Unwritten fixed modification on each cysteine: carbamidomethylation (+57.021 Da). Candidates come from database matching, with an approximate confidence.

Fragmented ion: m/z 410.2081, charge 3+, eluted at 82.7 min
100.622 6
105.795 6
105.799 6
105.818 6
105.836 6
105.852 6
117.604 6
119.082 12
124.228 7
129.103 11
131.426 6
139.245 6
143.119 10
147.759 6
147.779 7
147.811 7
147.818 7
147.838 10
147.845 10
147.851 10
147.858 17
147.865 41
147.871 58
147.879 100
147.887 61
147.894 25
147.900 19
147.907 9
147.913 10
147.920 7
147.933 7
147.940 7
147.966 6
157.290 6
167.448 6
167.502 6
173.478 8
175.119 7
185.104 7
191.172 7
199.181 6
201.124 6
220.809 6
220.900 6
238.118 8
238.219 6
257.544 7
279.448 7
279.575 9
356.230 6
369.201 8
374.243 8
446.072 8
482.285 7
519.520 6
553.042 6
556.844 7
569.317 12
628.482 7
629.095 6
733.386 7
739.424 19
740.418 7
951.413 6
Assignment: TCEVGLSLHGR [fairly high, 90%]
Modifications: only the fixed ones | Chemical formula: C50H85N17O17S | Precursor error: -0.4 ppm | Cleavages seen: 5 of 10 | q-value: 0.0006 | Protein: D-lactate dehydrogenase (cytochrome) (DVU_0253, Q72FG1) | Species: Nitratidesulfovibrio vulgaris | Neutral mass: 1227.602 Da | Stretches of unproven order: T1-V4, G5-L6, H9-G10
Annotation: 739.424 = y7; 569.317 = y5; 369.201 = y3; 175.119 = y1; 185.104 = y3++; 482.285 = y4

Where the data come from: The analysed material came from Nitratidesulfovibrio vulgaris str. Hildenborough. Recorded for this sample: strain: Hildenborough DSM 644; material: whole cell pellet; treatment: no sulfamethoxazole; dose: 0 µM; medium: hydrogen, acetate, sulfate; time: day 31, late stationary phase; extract: tryptic digest of crude extract. Proteolysis was carried out with trypsin. MS2 spectra: HCD, acquired on Orbitrap Fusion.